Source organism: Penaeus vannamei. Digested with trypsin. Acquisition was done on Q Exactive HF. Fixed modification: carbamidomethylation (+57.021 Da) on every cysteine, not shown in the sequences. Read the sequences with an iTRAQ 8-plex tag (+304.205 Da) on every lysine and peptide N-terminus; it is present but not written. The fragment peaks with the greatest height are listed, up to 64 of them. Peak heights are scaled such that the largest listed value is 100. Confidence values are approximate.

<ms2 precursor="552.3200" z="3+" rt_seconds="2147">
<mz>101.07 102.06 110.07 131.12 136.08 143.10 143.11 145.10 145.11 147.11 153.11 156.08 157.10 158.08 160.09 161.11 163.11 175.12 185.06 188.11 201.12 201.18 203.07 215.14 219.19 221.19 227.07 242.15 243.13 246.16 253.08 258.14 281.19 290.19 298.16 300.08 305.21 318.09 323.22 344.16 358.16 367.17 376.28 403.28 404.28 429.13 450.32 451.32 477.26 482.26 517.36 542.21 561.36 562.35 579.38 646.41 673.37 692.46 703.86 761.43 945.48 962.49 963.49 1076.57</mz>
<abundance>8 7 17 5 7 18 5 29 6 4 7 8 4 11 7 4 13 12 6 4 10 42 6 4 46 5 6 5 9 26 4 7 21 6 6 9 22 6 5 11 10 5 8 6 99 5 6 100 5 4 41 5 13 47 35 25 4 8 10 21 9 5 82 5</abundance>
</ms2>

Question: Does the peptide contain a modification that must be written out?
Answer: None to report.

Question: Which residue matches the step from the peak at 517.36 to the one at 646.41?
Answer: Delta = 129.05; match: glutamate (E) (residue mass 129.04).

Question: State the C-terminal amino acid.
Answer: Lysine, K.

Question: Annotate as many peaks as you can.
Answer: 451.32 y1 +K, 579.38 y2 +Q, 290.19 y2(2+), 692.46 y3 +L, 404.28 b1 +V, 517.36 b2 +L, 646.41 b3 +E, 761.43 b4 +D, 963.49 b6 +SD, 1076.57 b7 +L, 561.36 y2-H2O, 562.35 y2-NH3, 945.48 b6-H2O, 376.28 a1, 185.06 internal DS-H2O, 203.07 internal DS, 215.14 internal LE-CO, 242.15 internal LQ, 243.13 internal LE, 300.08 internal DSD-H2O, 318.09 internal DSD, 358.16 internal LED, 101.07 Imm-Q, 102.06 Imm-E, 305.21 whole tag

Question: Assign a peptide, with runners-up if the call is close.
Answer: VLEDSDLQK
Confidence in the match: 0.99

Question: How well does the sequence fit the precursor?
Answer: Error in ppm: -1.0 (calculated m/z 552.3206).

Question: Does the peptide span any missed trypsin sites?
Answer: There are none.